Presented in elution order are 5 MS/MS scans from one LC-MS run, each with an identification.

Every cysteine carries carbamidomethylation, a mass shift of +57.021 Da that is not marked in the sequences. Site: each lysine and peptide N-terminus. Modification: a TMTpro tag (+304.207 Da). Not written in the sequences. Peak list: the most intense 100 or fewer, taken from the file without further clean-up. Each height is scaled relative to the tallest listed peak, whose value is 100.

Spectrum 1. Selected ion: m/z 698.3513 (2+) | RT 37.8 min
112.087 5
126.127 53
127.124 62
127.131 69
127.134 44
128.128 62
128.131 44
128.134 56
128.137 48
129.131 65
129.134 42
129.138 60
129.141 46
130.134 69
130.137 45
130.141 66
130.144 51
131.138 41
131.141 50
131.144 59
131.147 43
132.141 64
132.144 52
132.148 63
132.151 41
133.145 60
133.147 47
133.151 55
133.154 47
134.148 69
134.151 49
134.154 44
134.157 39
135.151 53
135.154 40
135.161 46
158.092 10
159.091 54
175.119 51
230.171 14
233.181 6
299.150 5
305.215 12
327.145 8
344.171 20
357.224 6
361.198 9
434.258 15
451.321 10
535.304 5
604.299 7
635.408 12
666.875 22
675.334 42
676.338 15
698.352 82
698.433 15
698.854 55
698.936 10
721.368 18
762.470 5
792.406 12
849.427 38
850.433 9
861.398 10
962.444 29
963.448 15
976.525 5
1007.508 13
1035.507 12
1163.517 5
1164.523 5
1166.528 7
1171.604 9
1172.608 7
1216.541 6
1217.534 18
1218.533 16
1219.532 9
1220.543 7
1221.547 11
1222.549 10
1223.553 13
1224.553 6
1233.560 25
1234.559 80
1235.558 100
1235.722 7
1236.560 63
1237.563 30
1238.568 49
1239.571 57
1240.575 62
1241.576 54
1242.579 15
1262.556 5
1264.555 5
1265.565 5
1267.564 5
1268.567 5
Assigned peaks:
175.119  y1 +R
361.198  y2 +W
604.299  y4 +GW
675.334  y5 +A
861.398  y7 +GE
962.444  y8 +T
434.258  b1 +E
535.304  b2 +T
721.368  b4 +GE
792.406  b5 +A
849.427  b6 +G
1035.507  b7 +W
158.092  y1-NH3
344.171  y2-NH3
1007.508  a7
698.352  prec^2
112.087  imm. R-NH3
159.091  imm. W
305.215  cleaved tag
126.127  reporter
127.124  reporter
127.131  reporter
127.134  reporter
128.128  reporter
128.131  reporter
128.134  reporter
128.137  reporter
129.131  reporter
129.134  reporter
129.138  reporter
129.141  reporter
130.134  reporter
130.137  reporter
130.141  reporter
130.144  reporter
131.138  reporter
131.141  reporter
131.144  reporter
131.147  reporter
132.141  reporter
132.144  reporter
132.148  reporter
132.151  reporter
133.145  reporter
133.147  reporter
133.151  reporter
133.154  reporter
134.148  reporter
134.151  reporter
134.154  reporter
134.157  reporter
135.151  reporter
135.154  reporter
135.161  reporter
676.338  y5 M+1
698.854  prec^2 M+1
850.433  b6 M+1
963.448  y8 M+1
Best candidate: ETGEAGWWR
Reliability: almost certain, 99%
PTMs: only the fixed ones | Error: -1.7 ppm | Intensity explained: 75% | Backbone bonds with an ion: 7 of 8 | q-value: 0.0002 | Stretches of unproven order: G3-E4

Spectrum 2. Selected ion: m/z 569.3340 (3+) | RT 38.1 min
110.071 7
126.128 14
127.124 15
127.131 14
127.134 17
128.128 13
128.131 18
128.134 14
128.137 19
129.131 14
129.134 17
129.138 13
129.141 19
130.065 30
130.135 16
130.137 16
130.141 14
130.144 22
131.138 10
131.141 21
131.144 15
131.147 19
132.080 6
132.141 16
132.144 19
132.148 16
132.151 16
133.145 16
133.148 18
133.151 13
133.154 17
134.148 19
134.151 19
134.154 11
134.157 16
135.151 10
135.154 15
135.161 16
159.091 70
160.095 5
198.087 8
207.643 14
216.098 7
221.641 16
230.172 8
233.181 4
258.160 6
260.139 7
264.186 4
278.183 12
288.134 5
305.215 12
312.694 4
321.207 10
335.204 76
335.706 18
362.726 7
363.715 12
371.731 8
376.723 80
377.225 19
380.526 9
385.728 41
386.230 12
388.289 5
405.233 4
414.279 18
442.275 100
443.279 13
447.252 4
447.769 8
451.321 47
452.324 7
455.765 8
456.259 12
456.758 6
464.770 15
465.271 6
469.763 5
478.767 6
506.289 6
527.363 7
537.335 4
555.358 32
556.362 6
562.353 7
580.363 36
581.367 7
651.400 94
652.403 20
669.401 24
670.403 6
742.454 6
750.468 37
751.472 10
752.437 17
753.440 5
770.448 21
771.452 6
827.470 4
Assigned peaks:
451.321  y1 +K
580.363  y2 +E
651.400  y3 +A
750.468  y4 +V
442.275  b1 +H
221.641  b1^2
555.358  b2 +I
278.183  b2^2
669.401  b3 +N
335.204  b3^2
770.448  b4 +T
385.728  b4^2
478.767  b5^2 +W
562.353  y2-H2O
752.437  b4-H2O
376.723  b4-H2O^2
469.763  b5-H2O^2
414.279  a1
527.363  a2
742.454  a4
198.087  internal NT-H2O
216.098  internal NT
260.139  internal TW-CO
288.134  internal TW
110.071  imm. H
159.091  imm. W
305.215  cleaved tag
126.128  reporter
127.124  reporter
127.131  reporter
127.134  reporter
128.128  reporter
128.131  reporter
128.134  reporter
128.137  reporter
129.131  reporter
129.134  reporter
129.138  reporter
129.141  reporter
130.135  reporter
130.137  reporter
130.141  reporter
130.144  reporter
131.138  reporter
131.141  reporter
131.144  reporter
131.147  reporter
132.141  reporter
132.144  reporter
132.148  reporter
132.151  reporter
133.145  reporter
133.148  reporter
133.151  reporter
133.154  reporter
134.148  reporter
134.151  reporter
134.154  reporter
134.157  reporter
135.151  reporter
135.154  reporter
135.161  reporter
160.095  imm. W M+1
335.706  b3^2 M+1
377.225  b4-H2O^2 M+1
386.230  b4^2 M+1
443.279  b1 M+1
452.324  y1 M+1
556.362  b2 M+1
581.367  y2 M+1
652.403  y3 M+1
670.403  b3 M+1
751.472  y4 M+1
753.440  b4-H2O M+1
771.452  b4 M+1
Best candidate: HINTWVAEK
Reliability: almost certain, 99%
PTMs: only the fixed ones | Error: -0.4 ppm | Intensity explained: 88% | Backbone bonds with an ion: 8 of 8 | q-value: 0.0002 | Stretches of unproven order: none

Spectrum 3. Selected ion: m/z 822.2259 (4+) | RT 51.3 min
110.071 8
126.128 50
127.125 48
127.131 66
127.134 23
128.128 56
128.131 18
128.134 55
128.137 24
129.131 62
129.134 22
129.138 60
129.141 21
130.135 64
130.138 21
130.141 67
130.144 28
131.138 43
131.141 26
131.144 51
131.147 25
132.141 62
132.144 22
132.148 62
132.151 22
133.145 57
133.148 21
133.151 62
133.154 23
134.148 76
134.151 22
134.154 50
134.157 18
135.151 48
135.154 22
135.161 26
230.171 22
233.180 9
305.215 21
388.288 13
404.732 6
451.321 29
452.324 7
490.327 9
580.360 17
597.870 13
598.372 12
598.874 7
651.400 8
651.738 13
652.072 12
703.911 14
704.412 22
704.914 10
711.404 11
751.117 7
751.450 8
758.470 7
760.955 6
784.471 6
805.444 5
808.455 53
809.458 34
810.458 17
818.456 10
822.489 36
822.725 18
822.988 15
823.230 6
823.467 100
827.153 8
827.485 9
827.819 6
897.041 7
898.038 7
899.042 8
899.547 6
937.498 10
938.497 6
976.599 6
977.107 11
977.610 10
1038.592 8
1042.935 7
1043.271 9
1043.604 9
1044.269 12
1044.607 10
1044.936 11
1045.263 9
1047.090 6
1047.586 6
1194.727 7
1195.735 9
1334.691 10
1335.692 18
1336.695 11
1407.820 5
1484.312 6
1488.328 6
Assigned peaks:
451.321  y1 +K
580.360  y2 +E
711.404  y3 +M
808.455  y4 +P
404.732  y4^2
937.498  y5 +E
1334.691  y9
490.327  b3^2 +KLE
1194.727  b5 +TN
597.870  b5^2
703.911  b7^2 +PD
976.599  b9^2 +IK
651.400  b9^3
758.470  internal PDIK
305.215  cleaved tag
126.128  reporter
127.125  reporter
127.131  reporter
127.134  reporter
128.128  reporter
128.131  reporter
128.134  reporter
128.137  reporter
129.131  reporter
129.134  reporter
129.138  reporter
129.141  reporter
130.135  reporter
130.138  reporter
130.141  reporter
130.144  reporter
131.138  reporter
131.141  reporter
131.144  reporter
131.147  reporter
132.141  reporter
132.144  reporter
132.148  reporter
132.151  reporter
133.145  reporter
133.148  reporter
133.151  reporter
133.154  reporter
134.148  reporter
134.151  reporter
134.154  reporter
134.157  reporter
135.151  reporter
135.154  reporter
135.161  reporter
452.324  y1 M+1
598.372  b5^2 M+1
598.874  b5^2 M+2
651.738  b9^3 M+1
652.072  b9^3 M+2
704.412  b7^2 M+1
704.914  b7^2 M+2
809.458  y4 M+1
810.458  y4 M+2
938.497  y5 M+1
977.107  b9^2 M+1
977.610  b9^2 M+2
1195.735  b5 M+1
Best candidate: KLETNPDIKPSNVEPMEK
Reliability: almost certain, 99%
PTMs: only the fixed ones | Error: -1.6 ppm | Intensity explained: 80% | Backbone bonds with an ion: 9 of 17 | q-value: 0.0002 | Stretches of unproven order: K1-E3, T4-N5, P6-D7, I8-K9, P10-V13

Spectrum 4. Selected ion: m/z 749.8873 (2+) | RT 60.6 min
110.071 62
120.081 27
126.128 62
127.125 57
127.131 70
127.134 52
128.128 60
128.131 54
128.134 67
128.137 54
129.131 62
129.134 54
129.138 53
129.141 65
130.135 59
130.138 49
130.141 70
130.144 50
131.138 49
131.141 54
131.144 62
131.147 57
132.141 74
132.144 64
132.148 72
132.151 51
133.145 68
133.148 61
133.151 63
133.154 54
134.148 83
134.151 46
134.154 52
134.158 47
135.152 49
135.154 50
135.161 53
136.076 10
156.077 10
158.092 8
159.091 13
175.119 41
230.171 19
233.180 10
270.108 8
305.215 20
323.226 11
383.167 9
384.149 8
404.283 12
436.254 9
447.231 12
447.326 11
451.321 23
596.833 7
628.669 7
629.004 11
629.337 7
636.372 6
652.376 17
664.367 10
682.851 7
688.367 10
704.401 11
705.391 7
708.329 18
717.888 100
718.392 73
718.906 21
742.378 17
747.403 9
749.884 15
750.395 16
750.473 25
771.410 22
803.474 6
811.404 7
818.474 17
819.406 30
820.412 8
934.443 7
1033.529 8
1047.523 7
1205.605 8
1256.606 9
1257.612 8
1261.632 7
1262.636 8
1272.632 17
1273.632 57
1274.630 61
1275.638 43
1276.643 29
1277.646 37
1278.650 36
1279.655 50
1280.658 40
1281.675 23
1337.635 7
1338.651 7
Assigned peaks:
175.119  y1 +R
688.367  y7
819.406  y8 +M
934.443  y9 +D
1047.523  y10 +I
811.404  b4
158.092  y1-NH3
747.403  b4-CH4SO
652.376  a3
717.888  prec-CH4SO^2
749.884  prec^2
305.215  cleaved tag
126.128  reporter
127.125  reporter
127.131  reporter
127.134  reporter
128.128  reporter
128.131  reporter
128.134  reporter
128.137  reporter
129.131  reporter
129.134  reporter
129.138  reporter
129.141  reporter
130.135  reporter
130.138  reporter
130.141  reporter
130.144  reporter
131.138  reporter
131.141  reporter
131.144  reporter
131.147  reporter
132.141  reporter
132.144  reporter
132.148  reporter
132.151  reporter
133.145  reporter
133.148  reporter
133.151  reporter
133.154  reporter
134.148  reporter
134.151  reporter
134.154  reporter
134.158  reporter
135.152  reporter
135.154  reporter
135.161  reporter
718.392  prec-CH4SO^2 M+1
820.412  y8 M+1
Best candidate: M[Oxidation]IDMLAANSGR
Reliability: highly likely, 85%
Also possible: anything else - less likely, 15%
PTMs: oxidation on M1 | Error: -0.3 ppm | Intensity explained: 72% | Backbone bonds with an ion: 5 of 10 | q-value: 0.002 | Stretches of unproven order: L5-G10

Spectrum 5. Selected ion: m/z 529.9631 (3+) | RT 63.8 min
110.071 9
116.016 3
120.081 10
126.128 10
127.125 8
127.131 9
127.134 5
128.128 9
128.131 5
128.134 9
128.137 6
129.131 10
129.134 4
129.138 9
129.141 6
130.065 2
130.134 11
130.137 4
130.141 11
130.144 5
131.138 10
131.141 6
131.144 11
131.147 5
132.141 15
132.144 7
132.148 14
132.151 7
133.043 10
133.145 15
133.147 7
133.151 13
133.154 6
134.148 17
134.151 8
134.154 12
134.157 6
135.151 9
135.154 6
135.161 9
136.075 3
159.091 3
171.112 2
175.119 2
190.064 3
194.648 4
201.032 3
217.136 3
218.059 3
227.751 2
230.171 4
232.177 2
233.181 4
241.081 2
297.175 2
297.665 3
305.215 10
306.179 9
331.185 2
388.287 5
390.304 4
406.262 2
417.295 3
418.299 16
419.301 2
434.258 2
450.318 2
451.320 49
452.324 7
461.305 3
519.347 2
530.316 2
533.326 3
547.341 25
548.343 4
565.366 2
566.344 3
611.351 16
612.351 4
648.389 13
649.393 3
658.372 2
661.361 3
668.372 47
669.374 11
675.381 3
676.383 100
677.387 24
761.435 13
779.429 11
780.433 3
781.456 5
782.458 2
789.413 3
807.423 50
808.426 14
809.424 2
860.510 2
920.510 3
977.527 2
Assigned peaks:
451.320  y1 +K
611.351  y2 +C
306.179  y2^2
668.372  y3 +G
781.456  y4 +L
418.299  b1 +L
547.341  b2 +E
676.383  b3 +E
807.423  b4 +M
920.510  b5 +L
977.527  b6 +G
297.665  y2-NH3^2
658.372  b3-H2O
789.413  b4-H2O
390.304  a1
519.347  a2
648.389  a3
779.429  a4
171.112  internal LG
190.064  internal GC-CO
218.059  internal GC
133.043  imm. C(cam)
305.215  cleaved tag
126.128  reporter
127.125  reporter
127.131  reporter
127.134  reporter
128.128  reporter
128.131  reporter
128.134  reporter
128.137  reporter
129.131  reporter
129.134  reporter
129.138  reporter
129.141  reporter
130.134  reporter
130.137  reporter
130.141  reporter
130.144  reporter
131.138  reporter
131.141  reporter
131.144  reporter
131.147  reporter
132.141  reporter
132.144  reporter
132.148  reporter
132.151  reporter
133.145  reporter
133.147  reporter
133.151  reporter
133.154  reporter
134.148  reporter
134.151  reporter
134.154  reporter
134.157  reporter
135.151  reporter
135.154  reporter
135.161  reporter
419.301  b1 M+1
452.324  y1 M+1
548.343  b2 M+1
612.351  y2 M+1
649.393  a3 M+1
669.374  y3 M+1
677.387  b3 M+1
780.433  a4 M+1
782.458  y4 M+1
808.426  b4 M+1
809.424  b4 M+2
Best candidate: LEEMLGCK
Reliability: almost certain, 99%
PTMs: only the fixed ones | Error: +1.1 ppm | Intensity explained: 88% | Backbone bonds with an ion: 7 of 7 | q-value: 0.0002 | Stretches of unproven order: none

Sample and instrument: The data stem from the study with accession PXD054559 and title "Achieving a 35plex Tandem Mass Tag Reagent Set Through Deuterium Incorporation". organism=Homo sapiens. Sample conditions: material: cells. Proteolytic enzyme: trypsin. The peptide ions were fragmented by HCD.